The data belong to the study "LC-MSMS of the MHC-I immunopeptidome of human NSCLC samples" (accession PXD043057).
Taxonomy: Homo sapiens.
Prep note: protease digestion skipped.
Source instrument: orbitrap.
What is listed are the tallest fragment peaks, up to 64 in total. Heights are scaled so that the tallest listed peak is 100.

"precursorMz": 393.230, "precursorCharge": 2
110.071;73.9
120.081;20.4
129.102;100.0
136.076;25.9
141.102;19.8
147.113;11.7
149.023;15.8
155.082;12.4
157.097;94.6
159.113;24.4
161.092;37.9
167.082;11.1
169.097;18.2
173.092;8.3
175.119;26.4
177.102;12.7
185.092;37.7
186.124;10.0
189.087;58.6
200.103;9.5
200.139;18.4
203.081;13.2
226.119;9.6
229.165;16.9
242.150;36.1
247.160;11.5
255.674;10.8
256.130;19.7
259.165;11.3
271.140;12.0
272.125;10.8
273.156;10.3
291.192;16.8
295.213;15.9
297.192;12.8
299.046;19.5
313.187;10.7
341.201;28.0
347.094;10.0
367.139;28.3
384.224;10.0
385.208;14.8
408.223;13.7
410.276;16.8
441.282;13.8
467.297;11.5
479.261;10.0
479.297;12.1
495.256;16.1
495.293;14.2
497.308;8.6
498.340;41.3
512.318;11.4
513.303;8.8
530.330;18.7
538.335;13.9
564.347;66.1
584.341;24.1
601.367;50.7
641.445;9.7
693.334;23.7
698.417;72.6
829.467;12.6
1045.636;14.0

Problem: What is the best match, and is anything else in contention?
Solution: SPAKLQAA
Match probability: 99%

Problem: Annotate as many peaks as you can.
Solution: 157.097 a2 | 161.092 y2 | 167.082 b2-H2O | 185.092 b2 | 256.130 b3 | 271.140 y3-H2O | 272.125 y3-NH3 | 297.192 int(PAK) | 313.187 b6²⁺ | 341.201 y7-NH3²⁺ | 384.224 b4 | 385.208 y4-NH3 | 410.276 int(PAKL) | 441.282 int(AKLQ) | 479.297 b5-H2O | 497.308 b5 | 513.303 y5-NH3 | 530.330 y5 | 538.335 int(PAKLQ) | 584.341 y6-NH3 | 601.367 y6 | 698.417 y7

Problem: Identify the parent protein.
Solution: Host cell factor 1 (HCFC1, P51610), residues 1771 to 1778.

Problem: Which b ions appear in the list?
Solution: b2, b3, b4, b5 and b6.

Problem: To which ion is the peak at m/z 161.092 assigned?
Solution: m/z: 161.092 | Ion: y2 | Description: the last 2 residues (AA), charge 1+

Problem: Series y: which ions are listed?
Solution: y2, y5, y6 and y7.